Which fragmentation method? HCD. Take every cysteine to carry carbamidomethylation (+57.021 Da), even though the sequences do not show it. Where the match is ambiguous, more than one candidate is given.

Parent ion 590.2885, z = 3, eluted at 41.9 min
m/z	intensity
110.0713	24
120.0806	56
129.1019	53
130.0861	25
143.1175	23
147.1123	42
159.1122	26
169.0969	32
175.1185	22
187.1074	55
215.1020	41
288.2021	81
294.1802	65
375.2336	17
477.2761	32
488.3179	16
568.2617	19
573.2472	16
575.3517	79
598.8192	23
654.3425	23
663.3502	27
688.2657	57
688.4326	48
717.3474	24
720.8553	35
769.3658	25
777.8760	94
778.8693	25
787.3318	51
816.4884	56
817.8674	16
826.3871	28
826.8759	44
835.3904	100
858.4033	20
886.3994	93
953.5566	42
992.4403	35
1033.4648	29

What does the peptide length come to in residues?
Residue count: 15.

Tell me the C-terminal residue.
Valine, i.e. V.

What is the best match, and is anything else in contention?
VDNDENEHQLSLRTV
Match confidence: near certain, 99%

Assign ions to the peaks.
110.0713	imm. H
187.1074	a2
215.1020	b2
375.2336	y3
477.2761	y8^2+
488.3179	y4
575.3517	y5
598.8192	y10^2+
654.3425	y11-H2O^2+
663.3502	y11^2+
688.4326	y6
720.8553	y12^2+
769.3658	y13-NH3^2+
777.8760	y13^2+
816.4884	y7
817.8674	b14-NH3^2+
826.3871	b14^2+
826.8759	y14-NH3^2+
835.3904	y14^2+
953.5566	y8

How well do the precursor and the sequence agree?
The m/z should be 590.2869 in theory, so the error is +2.8 ppm.

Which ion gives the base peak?
The peak at m/z 835.3904 is the ion y14^2+, which here means the last 14 residues (DNDENEHQLSLRTV), charge 2+.

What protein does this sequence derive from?
Nucleophosmin (NPM1, P06748), residues 33 to 47.

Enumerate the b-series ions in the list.
b2 and b14.